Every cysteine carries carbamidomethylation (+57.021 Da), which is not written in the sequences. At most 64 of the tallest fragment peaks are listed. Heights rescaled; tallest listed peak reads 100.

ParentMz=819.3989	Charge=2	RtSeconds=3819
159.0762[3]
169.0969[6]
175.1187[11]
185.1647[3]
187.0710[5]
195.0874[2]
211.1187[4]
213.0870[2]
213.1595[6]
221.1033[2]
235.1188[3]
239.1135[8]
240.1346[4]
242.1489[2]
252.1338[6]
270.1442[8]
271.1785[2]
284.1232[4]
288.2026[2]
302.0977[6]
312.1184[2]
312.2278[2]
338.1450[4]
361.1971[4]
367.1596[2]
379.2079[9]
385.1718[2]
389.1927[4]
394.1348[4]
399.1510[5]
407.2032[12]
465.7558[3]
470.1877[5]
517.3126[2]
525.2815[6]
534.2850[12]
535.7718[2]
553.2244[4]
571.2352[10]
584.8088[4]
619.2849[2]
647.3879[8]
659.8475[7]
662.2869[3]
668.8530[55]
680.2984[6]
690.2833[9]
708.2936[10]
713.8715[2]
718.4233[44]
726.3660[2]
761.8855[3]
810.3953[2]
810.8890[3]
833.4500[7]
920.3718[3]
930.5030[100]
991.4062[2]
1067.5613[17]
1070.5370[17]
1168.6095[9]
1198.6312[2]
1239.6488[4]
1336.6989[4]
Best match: DADPATHPDAPYVIR
Estimated confidence: secure, 99%
Calculated monoisotopic mass: 1636.7845 Da; Error: -0.8 ppm; Share of listed intensity explained: 87%; Bond coverage: 12 of 14; Order taken from the database: P11-V13
Fragment matches:
- a2, 159.0762
- PA internal, 169.0969
- y1, 175.1187
- VI-CO internal, 185.1647
- b2, 187.0710
- TH-CO internal, 211.1187
- DP internal, 213.0870
- VI internal, 213.1595
- TH-H2O internal, 221.1033
- HP internal, 235.1188
- TH internal, 239.1135
- PAT-H2O internal, 252.1338
- PAT internal, 270.1442
- y2-NH3, 271.1785
- ADP internal, 284.1232
- y2, 288.2026
- b3, 302.0977
- DPAT internal, 385.1718
- b4, 399.1510
- PATH internal, 407.2032
- y8^2, 465.7558
- b5, 470.1877
- y9-H2O^2, 525.2815
- y9^2, 534.2850
- b6-H2O, 553.2244
- b6, 571.2352
- y10^2, 584.8088
- PATHPD internal, 619.2849
- y5, 647.3879
- y12-H2O^2, 659.8475
- y12^2, 668.8530
- a7, 680.2984
- b7-H2O, 690.2833
- b7, 708.2936
- y6, 718.4233
- y13^2, 726.3660
- y14^2, 761.8855
- prec-H2O^2, 810.3953
- prec-NH3^2, 810.8890
- y7, 833.4500
- b9, 920.3718
- y8, 930.5030
- b10, 991.4062
- y9, 1067.5613
- y10, 1168.6095
- y11, 1239.6488
- y12, 1336.6989

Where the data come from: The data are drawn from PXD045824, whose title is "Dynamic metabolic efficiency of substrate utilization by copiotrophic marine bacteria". The study covers Alteromonas macleodii and Ruegeria pomeroyi DSS-3. Protein extracts, tryptic digest; trap and C18 Reprosil-Gold nanoLC column, 190 min formic acid/acetonitrile gradient; Orbitrap Fusion, orbitrap MS1 at 240000 resolution, data-dependent ion-trap MS/MS, label-free. Sample conditions: strain: DSS-3; material: cells; medium: glucose + acetate. The proteins were cleaved with trypsin. Measured on Orbitrap Fusion.